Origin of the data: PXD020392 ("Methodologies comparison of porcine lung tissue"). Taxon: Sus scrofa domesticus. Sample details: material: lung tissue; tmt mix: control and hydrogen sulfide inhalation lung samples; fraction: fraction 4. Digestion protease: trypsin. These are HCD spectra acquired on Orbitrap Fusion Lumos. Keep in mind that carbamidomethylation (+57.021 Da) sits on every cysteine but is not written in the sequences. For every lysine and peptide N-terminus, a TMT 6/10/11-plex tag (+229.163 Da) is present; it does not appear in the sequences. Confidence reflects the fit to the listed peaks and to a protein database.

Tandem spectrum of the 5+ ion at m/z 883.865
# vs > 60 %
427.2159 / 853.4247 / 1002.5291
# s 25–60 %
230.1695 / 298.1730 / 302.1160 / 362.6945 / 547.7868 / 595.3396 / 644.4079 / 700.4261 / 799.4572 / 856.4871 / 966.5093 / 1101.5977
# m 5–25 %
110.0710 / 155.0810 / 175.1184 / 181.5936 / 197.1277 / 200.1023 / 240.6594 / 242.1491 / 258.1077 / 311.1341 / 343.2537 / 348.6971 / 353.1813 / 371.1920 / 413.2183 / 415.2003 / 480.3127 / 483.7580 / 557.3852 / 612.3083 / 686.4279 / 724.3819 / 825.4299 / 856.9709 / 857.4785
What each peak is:
* 110.0710 = immonium H
* 175.1184 = y1
* 200.1023 = int. QA
* 230.1695 = whole tag
* 240.6594 = b2++
* 242.1491 = int. IQ
* 258.1077 = int. QE
* 298.1730 = b3++
* 343.2537 = b1
* 353.1813 = int. EIQ-H2O
* 362.6945 = b4++
* 371.1920 = int. EIQ
* 427.2159 = b5++
* 480.3127 = b2
* 483.7580 = b6++
* 547.7868 = b7++
* 595.3396 = b3
* 612.3083 = b8++
* 644.4079 = y6
* 700.4261 = y11++
* 724.3819 = b4
* 825.4299 = a5
* 853.4247 = b5
* 856.4871 = y8
* 966.5093 = b6
Assignment: LHDEEIQELQAQIQEQHVQIDM(+15.99)DVSKPDLTAALR 90%
Modified residues: oxidation on M22; Intensity explained: 70%; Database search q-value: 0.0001; Observed mass: 4414.289 Da